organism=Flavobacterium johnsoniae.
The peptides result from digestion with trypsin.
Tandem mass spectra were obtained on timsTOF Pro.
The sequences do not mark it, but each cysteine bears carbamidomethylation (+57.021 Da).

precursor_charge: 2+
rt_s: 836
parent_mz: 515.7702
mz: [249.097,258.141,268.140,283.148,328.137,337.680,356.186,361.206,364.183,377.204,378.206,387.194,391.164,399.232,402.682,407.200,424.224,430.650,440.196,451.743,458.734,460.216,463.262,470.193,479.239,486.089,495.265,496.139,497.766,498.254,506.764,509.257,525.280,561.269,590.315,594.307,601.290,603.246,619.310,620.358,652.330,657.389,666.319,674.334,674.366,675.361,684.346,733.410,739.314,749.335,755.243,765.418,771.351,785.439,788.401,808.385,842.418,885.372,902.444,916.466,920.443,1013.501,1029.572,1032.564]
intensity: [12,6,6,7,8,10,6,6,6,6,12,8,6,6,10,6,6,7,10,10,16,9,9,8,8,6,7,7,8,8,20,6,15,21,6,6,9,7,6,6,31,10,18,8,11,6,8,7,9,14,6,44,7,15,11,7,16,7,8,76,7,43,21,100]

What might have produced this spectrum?
QHLFQTEK
Conf.: 0.95

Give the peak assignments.
b2-NH3 (249.097) | y2-H2O (258.141) | y3 (377.204) | y7++ (451.743) | precursor-H2O++ (506.764) | b4-NH3 (509.257) | y5 (652.330) | y6 (765.418)

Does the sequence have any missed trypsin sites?
No missed sites.